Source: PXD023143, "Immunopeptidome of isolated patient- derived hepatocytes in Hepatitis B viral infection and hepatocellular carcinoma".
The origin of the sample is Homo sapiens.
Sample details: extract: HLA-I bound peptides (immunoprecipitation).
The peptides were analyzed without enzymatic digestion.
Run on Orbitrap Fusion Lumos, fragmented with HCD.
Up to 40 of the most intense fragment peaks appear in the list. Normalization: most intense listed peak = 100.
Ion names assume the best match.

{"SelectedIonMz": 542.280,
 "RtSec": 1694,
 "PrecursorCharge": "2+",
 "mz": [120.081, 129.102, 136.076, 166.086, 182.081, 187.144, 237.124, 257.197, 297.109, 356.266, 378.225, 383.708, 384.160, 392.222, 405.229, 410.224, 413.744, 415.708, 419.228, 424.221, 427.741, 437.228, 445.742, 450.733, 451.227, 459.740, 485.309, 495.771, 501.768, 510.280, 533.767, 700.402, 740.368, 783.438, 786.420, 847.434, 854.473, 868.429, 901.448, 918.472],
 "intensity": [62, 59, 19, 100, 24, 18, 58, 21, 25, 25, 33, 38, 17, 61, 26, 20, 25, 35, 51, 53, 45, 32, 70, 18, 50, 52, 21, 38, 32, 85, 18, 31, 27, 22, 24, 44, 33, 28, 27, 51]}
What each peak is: 166.086 y1; 237.124 y2; 384.160 y3; 257.197 b2; 356.266 b3; 485.309 b4; 700.402 b6; 847.434 b7; 424.221 b7^2; 918.472 b8; 459.740 b8^2; 783.438 b7-CH4SO; 415.708 b7-NH3^2; 854.473 b8-CH4SO; 901.448 b8-NH3; 450.733 b8-H2O^2; 451.227 b8-NH3^2; 510.280 p-CH4SO^2; 533.767 p-NH3^2; 120.081 Imm-F
ID: KKVETNM[Oxidation]AF
Conf.: 99%
PTMs: oxidation on M7 | Molecular formula: C47H78N12O15S | Intensity explained: 54% | Cleavages seen: 6 of 8 | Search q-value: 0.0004 | Protein match: Plasma protease C1 inhibitor (SERPING1, P05155) | Position in protein: 161-169 | Organism: Homo sapiens | Observed mass: 1082.545 Da | Order taken from the database: T5-N6